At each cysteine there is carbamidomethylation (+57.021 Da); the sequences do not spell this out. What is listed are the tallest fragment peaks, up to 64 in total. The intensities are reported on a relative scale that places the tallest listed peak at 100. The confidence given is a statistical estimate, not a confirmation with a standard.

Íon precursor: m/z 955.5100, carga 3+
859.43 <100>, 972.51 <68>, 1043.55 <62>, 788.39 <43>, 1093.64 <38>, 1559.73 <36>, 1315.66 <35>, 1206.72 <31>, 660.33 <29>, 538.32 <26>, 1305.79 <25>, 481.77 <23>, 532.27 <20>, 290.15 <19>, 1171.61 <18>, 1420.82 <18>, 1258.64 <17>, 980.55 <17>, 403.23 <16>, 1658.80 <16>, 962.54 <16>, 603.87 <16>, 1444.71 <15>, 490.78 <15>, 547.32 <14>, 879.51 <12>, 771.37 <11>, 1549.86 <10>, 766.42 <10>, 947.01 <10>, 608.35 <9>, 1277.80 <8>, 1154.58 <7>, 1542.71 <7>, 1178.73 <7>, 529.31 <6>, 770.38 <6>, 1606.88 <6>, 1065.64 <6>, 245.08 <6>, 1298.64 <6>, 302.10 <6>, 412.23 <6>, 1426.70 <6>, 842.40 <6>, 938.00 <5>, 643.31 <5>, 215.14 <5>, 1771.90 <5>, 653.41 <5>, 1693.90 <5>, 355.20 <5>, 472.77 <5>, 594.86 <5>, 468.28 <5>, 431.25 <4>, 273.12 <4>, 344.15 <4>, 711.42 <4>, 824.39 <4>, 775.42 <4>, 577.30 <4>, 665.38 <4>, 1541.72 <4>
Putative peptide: GRPTPVGTLTLLVDEGSQALAQQEIDR
ID confidence: confident
PTMs: none; Monoisotopic mass: 2863.5039 Da; Precursor error: +1.5 ppm; Intensity explained: 96%; Cleavages seen: 20 of 26; Organism: Frankia alni; Measured neutral mass: 2863.508 Da; Order not fixed by the main ion series: G1-T4, P5-V6, G7-T8, D26-R27
Interpreted peaks:
290.15 y2
403.23 y3
532.27 y4
660.33 y5
788.39 y6
859.43 y7
972.51 y8
1043.55 y9
1171.61 y10
1258.64 y11
1315.66 y12
1444.71 y13
1559.73 y14
1658.80 y15
1771.90 y16
412.23 b4
608.35 b6
766.42 b8
879.51 b9
980.55 b10
490.78 b10++
1093.64 b11
547.32 b11++
1206.72 b12
603.87 b12++
1305.79 b13
1420.82 b14
1549.86 b15
1606.88 b16
1693.90 b17
947.01 b19++
273.12 y2-NH3
643.31 y5-NH3
770.38 y6-H2O
771.37 y6-NH3
842.40 y7-NH3
1154.58 y10-NH3
577.30 y10-H2O++
1298.64 y12-NH3
1426.70 y13-H2O
1541.72 y14-H2O
1542.71 y14-NH3
431.25 b9-H2O++
962.54 b10-H2O
481.77 b10-H2O++
538.32 b11-H2O++
594.86 b12-H2O++
938.00 b19-H2O++
1065.64 a11
1178.73 a12
1277.80 a13
215.14 int TL
245.08 int DE
302.10 int DEG
355.20 int TPVG
468.28 int PVGTL

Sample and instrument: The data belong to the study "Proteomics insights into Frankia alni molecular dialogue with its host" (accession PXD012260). The sample was prepared from Frankia alni ACN14a. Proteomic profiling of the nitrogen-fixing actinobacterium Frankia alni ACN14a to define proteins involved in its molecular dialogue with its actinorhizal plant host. Protease for the digest: trypsin. The spectra were recorded on Q Exactive.